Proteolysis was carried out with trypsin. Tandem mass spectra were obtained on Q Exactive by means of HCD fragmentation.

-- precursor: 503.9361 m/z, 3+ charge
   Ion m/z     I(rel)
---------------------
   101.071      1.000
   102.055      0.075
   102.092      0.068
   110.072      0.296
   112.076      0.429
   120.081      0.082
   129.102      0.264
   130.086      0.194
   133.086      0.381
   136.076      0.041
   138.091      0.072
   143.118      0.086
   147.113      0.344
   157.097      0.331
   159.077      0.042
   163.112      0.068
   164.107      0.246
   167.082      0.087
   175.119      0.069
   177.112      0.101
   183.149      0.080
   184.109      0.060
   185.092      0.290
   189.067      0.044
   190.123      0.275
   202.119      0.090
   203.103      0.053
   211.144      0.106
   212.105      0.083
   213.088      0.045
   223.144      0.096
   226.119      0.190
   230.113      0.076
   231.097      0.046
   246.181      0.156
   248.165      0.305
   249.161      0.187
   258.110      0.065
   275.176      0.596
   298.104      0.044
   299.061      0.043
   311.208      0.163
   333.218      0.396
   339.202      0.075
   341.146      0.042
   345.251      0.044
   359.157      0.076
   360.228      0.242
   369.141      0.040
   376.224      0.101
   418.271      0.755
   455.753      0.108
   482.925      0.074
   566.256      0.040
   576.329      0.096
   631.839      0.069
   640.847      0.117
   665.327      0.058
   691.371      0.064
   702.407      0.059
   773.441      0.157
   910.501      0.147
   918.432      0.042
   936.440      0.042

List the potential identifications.
* [Carbamidomethyl]-ATEGAIHAVEEVVK [0.85]

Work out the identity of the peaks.
a1 101.071
E immonium 102.055
H immonium 110.072
y1-H2O 129.102
y1-NH3 130.086
y1 147.113
a2 202.119
b2-H2O 212.105
b2 230.113
y2 246.181
int(EGA) 258.110
b3-H2O 341.146
y3 345.251
b3 359.157
y8 2+ 455.753
y11 2+ 576.329
y12-H2O 2+ 631.839
y12 2+ 640.847
y13 2+ 691.371
y6 702.407
y7 773.441
y8 910.501

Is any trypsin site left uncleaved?
None were missed.